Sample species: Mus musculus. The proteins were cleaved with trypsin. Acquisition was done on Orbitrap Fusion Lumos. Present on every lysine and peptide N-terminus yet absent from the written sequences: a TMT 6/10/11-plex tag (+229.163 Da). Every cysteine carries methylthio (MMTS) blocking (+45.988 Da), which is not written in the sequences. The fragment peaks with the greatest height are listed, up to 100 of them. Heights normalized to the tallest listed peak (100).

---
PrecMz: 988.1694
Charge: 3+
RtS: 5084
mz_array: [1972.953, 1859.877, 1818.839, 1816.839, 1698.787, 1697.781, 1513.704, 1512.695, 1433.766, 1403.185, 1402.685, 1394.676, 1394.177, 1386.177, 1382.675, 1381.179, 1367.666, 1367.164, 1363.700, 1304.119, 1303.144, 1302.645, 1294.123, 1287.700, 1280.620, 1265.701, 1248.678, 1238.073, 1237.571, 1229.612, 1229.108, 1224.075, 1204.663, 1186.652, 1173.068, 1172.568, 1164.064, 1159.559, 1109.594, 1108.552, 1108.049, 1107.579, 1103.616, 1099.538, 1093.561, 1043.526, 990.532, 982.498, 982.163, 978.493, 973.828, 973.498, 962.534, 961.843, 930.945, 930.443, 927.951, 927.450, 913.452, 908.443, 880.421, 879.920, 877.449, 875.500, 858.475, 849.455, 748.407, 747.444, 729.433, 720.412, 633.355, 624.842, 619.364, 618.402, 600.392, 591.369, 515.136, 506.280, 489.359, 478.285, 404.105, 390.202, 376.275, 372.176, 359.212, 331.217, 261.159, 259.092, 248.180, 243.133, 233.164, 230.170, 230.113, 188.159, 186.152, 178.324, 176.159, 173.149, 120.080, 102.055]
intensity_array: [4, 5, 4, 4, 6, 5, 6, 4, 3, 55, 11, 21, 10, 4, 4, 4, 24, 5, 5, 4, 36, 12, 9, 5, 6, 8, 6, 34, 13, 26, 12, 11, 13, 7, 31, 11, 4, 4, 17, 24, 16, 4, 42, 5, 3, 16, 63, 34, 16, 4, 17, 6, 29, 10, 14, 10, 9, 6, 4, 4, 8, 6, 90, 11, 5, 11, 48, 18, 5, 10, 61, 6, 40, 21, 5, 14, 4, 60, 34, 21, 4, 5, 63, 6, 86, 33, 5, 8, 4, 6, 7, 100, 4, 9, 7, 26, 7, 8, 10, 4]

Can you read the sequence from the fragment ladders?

Precursor record: m/z 988.1694 | charge 3+ | neutral mass 2961.486 Da.

y-ion series, C-terminus onward, starting at 19.018 (water plus a proton):
y1 376.275: +357.257 = K(+229.16)
y2 489.359: +113.084 = L/I
y3 618.402: +129.043 = E
y4 747.444: +129.042 = E
y5 875.500: +128.056 = Q
y6 962.534: +87.034 = S
y7 1109.594: +147.060 = F
y8 1265.701: +156.107 = R
y(n) 1859.877: +594.176 = a gap (residues unknown)
y(n) 1972.953: +113.076 = L/I
Delta mass, final y ion to intact peptide (MH+): 989.54 = a gap (residues unknown)

The b ions, taken from the N-terminus, build up from a proton (1.007):
b1 359.212: +358.205 = perhaps E, after taking off the terminal +229.16
b2 506.280: +147.068 = F
b3 619.364: +113.084 = L/I
b4 748.407: +129.043 = E
b5 877.449: +129.042 = E
b6 990.532: +113.083 = L/I
b7 1103.616: +113.084 = L/I
b8 1204.663: +101.047 = T
b10 1433.766: +229.103 = a gap that could be Q + T
b12 1697.781: +264.015 = a gap that could be C(+45.99) + D

Combined: (358.205 Da)FLEELLT(229.103 Da)(264.015 Da)RFSQEELK. These steps give only the mass of each gap. I and L are not distinguished.

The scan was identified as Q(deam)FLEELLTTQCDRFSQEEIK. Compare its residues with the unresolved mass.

Gap 358.205 -> (tmt)-Q(deam) (358.206)
Gap 229.103 -> TQ (229.106)
Gap 264.015 -> C(mmts)D (264.024)
Peptide mass: 2961.487 Da (calculated).

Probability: 0.99
Assignments: 230.170 = whole tag; 877.449 = b5; 359.212 = b1; 990.532 = b6; 376.275 = y1; 633.355 = y8^2; 506.280 = b2; 748.407 = b4; 1103.616 = b7; 619.364 = b3; 1303.144 = y19^2 M+1; 982.498 = prec-NH3^3; 489.359 = y2; 1238.073 = b18^2 M+1; 331.217 = a1; 962.534 = y6; 1229.612 = y18^2 M+1; 1108.552 = y16^2 M+1; 478.285 = a2; 618.402 = y3; 747.444 = y4; 1109.594 = y7; 1043.526 = y15^2; 982.163 = prec-H2O^3; 1108.049 = y16^2; 930.945 = y13^2 M+1; 591.369 = a3; 1204.663 = b8; 1237.571 = b18^2; 1229.108 = y18^2; 1302.645 = y19^2; 1172.568 = y17^2; 849.455 = a5; 875.500 = y5; 720.412 = a4; 930.443 = y13^2; 120.080 = imm. F; 927.951 = b13^2 M+1; 1294.123 = b19^2; 259.092 = EE internal; 1265.701 = y8; 880.421 = y12^2 M+1; 1186.652 = b8-H2O; 233.164 = FL-CO internal; 372.176 = LEE internal; 1698.787 = b12 M+1; 973.498 = b6-NH3; 879.920 = y12^2; 1248.678 = y8-NH3; 1513.704 = y10-NH3 M+1; 624.842 = y8-NH3^2; 927.450 = b13^2; 243.133 = LE internal; 858.475 = y5-NH3; 1859.877 = y13; 1287.700 = b9-H2O; 600.392 = y3-H2O; 261.159 = FL internal; 390.202 = FLE internal; 1697.781 = b12; 1363.700 = y9-NH3; 729.433 = y4-H2O; 1512.695 = y10-NH3; 1972.953 = y14; 230.113 = TQ internal; 102.055 = imm. E; 1433.766 = b10